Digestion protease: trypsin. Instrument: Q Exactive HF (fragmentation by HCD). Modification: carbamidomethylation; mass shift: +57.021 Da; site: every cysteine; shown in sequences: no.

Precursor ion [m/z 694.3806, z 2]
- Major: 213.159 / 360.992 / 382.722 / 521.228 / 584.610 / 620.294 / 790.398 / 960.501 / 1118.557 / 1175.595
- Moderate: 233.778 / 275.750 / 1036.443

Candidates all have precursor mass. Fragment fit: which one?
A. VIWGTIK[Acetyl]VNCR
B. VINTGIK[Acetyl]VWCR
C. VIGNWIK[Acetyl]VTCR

Answer: B
Count the b and y ions that match: 2 for A, 6 for B and 3 for C.

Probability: 0.99
Assigned peaks:
  1175.595 y9
  790.398 y5
  620.294 y4
  960.501 y7
  213.159 b2
  521.228 y3